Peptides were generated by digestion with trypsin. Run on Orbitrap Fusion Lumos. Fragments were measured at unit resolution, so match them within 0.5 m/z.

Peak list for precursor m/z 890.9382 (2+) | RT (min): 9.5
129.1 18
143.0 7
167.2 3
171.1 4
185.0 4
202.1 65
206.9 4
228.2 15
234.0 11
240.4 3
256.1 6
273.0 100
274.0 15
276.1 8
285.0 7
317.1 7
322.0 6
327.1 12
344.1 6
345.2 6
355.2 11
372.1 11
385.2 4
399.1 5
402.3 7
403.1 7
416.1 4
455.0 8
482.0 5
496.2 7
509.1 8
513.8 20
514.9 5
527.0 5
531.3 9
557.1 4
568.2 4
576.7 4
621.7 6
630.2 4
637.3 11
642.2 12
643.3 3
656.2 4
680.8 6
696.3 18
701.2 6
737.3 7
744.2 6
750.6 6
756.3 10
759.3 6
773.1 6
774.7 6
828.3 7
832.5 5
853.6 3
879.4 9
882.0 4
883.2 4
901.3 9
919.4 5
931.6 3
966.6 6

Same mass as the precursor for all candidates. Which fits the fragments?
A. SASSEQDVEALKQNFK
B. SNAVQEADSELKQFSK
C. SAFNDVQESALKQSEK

The answer is B. Ion matches (b and y): 1 for A, 12 for B and 1 for C.

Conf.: 99%
Marked peaks:
y2	234.0
y5	637.3
y7	879.4
y8	966.6
y10 2+	576.7
b2	202.1
b3	273.0
b4	372.1
y1-H2O	129.1
y12-H2O 2+	696.3
b2-NH3	185.0
b3-NH3	256.1
b4-NH3	355.2
a4	344.1